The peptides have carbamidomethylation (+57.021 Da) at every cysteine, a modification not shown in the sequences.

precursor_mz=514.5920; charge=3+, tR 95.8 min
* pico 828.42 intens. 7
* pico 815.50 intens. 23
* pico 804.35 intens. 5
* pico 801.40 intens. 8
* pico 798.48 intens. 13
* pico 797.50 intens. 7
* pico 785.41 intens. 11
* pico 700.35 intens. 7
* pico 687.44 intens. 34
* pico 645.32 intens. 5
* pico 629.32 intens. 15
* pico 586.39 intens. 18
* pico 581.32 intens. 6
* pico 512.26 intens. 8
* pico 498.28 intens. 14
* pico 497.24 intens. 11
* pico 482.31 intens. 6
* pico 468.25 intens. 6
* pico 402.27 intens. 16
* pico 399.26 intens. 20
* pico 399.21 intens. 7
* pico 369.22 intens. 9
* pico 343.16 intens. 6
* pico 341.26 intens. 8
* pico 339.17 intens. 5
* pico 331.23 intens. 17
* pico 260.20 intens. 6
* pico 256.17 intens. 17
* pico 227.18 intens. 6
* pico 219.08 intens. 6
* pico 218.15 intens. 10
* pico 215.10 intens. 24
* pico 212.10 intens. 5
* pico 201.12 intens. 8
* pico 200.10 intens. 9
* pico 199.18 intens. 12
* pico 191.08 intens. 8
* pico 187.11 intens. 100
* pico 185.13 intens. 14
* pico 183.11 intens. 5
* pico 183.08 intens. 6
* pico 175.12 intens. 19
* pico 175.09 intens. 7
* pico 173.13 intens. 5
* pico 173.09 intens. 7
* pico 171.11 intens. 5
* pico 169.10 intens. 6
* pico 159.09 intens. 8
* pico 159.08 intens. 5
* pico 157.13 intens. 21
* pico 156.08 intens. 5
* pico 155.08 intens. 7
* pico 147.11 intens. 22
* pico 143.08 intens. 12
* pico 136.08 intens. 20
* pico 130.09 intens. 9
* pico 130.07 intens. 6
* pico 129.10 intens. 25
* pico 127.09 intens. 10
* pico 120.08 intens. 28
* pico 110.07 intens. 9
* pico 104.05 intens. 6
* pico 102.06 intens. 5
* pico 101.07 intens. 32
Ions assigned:
| m/z | ion |
|---|---|
| 175.12 | y1 +R |
| 399.21 | y3 +SH |
| 498.28 | y4 +V |
| 629.32 | y5 +M |
| 785.41 | y7 +GV |
| 185.13 | b2 +LA |
| 497.24 | b5-NH3 |
| 157.13 | a2 |
| 101.07 | imm. Q |
| 104.05 | imm. M |
| 110.07 | imm. H |
| 159.09 | imm. W |
Top hit: LAQSNGWGVMVSHR
Certainty: 0.70
Could also be: LAQANGW(ox)GVMVSHR (0.05); none of these (0.25)
More than one peptide fits the precursor and some of the fragments.
Precursor neutral mass: 1540.754 Da

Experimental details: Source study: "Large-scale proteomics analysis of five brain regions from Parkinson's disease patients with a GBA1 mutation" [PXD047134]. Derived from Homo sapiens. Peptides were produced with trypsin as the protease. The measurements used Q Exactive HF as the mass spectrometer and HCD for fragmentation.